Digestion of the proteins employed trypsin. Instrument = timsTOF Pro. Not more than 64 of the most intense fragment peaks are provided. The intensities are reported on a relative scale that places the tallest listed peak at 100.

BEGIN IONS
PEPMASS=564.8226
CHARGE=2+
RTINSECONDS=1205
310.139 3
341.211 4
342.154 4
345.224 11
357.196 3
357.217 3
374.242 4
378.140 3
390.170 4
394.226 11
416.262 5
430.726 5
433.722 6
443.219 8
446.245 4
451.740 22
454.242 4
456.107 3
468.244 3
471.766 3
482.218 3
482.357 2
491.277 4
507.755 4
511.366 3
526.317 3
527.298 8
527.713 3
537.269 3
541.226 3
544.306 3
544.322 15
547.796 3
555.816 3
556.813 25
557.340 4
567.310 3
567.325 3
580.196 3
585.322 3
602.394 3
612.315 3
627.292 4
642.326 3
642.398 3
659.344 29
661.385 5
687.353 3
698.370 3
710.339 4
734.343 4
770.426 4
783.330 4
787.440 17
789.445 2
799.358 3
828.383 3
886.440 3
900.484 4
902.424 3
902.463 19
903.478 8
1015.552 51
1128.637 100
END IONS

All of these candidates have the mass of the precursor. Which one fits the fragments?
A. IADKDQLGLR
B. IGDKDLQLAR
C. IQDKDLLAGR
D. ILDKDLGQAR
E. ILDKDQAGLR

Candidate E.

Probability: 0.99
Peaks accounted for: 345.224 y3, 357.196 b6(2+), 394.226 y7(2+), 416.262 y4, 443.219 y8-NH3(2+), 451.740 y8(2+), 527.298 y5-NH3, 544.322 y5, 555.816 precursor-H2O(2+), 567.310 b5-H2O, 585.322 b5, 642.326 y6-NH3, 659.344 y6, 770.426 y7-NH3, 787.440 y7, 902.463 y8, 1015.552 y9, 1128.637 precursor